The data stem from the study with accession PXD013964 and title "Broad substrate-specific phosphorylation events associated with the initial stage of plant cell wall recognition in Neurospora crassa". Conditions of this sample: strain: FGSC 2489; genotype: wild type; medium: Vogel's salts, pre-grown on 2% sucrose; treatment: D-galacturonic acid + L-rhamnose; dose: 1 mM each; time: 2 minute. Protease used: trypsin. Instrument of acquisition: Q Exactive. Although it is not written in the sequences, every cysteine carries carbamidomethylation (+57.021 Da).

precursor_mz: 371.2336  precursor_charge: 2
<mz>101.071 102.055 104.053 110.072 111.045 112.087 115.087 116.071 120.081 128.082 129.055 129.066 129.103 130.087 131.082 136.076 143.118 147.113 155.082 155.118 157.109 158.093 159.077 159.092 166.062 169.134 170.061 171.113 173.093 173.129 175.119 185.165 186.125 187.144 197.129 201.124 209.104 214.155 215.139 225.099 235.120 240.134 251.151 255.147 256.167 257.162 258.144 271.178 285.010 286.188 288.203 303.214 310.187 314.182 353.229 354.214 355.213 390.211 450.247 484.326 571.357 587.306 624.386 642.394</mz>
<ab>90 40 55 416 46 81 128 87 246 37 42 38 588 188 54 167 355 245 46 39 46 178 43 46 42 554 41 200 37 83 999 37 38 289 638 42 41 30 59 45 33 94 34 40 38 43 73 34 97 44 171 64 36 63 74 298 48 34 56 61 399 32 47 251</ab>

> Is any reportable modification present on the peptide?
Nope.

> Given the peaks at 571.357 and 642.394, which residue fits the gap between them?
Delta = 71.037; match: alanine (A) (residue mass 71.037).

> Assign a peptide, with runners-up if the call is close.
VASLPVR
Probability correct: 95%

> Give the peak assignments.
112.087 -> Imm-R-NH3, 143.118 -> a2, 157.109 -> y1-H2O, 158.093 -> y1-NH3, 171.113 -> b2, 175.119 -> y1, 240.134 -> b3-H2O, 257.162 -> y2-NH3, 258.144 -> b3, 353.229 -> y3-H2O, 354.214 -> y3-NH3, 484.326 -> y4, 571.357 -> y5, 624.386 -> y6-H2O, 642.394 -> y6

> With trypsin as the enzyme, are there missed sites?
None were missed.